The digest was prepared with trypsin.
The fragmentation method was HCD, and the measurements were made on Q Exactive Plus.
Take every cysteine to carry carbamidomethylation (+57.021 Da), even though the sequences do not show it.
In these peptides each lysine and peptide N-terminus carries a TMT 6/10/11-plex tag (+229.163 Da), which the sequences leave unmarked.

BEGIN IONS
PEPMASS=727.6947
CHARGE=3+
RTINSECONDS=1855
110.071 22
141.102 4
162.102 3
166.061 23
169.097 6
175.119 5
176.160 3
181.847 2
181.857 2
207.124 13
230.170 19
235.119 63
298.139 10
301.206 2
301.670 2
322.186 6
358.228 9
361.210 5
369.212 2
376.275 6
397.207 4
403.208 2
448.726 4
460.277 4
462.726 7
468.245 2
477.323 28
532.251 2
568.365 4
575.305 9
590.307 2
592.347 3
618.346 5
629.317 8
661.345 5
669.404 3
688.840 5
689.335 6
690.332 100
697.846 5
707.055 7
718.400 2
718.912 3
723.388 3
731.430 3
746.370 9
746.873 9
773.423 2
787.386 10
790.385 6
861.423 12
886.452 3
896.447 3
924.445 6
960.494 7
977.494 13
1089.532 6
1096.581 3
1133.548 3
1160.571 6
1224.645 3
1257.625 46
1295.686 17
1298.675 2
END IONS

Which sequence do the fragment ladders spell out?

Charge 3+ and m/z 727.6947 put the neutral mass of the precursor at 2180.062 Da.

y series from the C-terminal end, starting value H2O + H+ (19.018):
y1 175.119: +156.101 = R
y? 590.307: +415.188 = a stretch that the mass alone does not identify
y? 661.345: +71.038 = A
y? 790.385: +129.040 = E
y? 861.423: +71.038 = A
y? 960.494: +99.071 = V
y? 1089.532: +129.038 = E
y? 1160.571: +71.039 = A
y? 1257.625: +97.054 = P
Final y -> MH+: 923.44 = a stretch that the mass alone does not identify

b series, read from the N-terminus, beginning at a proton (1.007):
b1 361.210: +360.203 = M with the terminal +229.16
b2 460.277: +99.067 = V
b3 575.305: +115.028 = D
b4 690.332: +115.027 = D
b5 787.386: +97.054 = P
b6 924.445: +137.059 = H

Sequence with mass gaps: MVDDPHPAEVAEA[gap 415.188]R.

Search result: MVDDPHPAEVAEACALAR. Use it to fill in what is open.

415.188 = C[Carbamidomethyl]ALA (calculated 415.189)
The whole peptide comes to 2180.056 Da, against 2180.062 measured.

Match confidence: confident
Peaks accounted for:
110.071,Imm-H
141.102,int. PA-CO
169.097,int. PA
175.119,y1
207.124,int. PH-CO
230.170,whole tag
235.119,int. PH
298.139,int. PAE
361.210,b1
397.207,int. PAEV
403.208,int. PHPA
460.277,b2
462.726,b6²⁺
468.245,int. PAEVA
532.251,int. PHPAE
575.305,b3
590.307,y5
629.317,y12²⁺
661.345,y6
688.840,y13-H2O²⁺
689.335,y13-NH3²⁺
690.332,b4
697.846,y13²⁺
746.370,y14²⁺
746.873,y14²⁺ 13C
787.386,b5
790.385,y7
861.423,y8
896.447,a6
924.445,b6
960.494,y9
1089.532,y10
1160.571,y11
1257.625,y12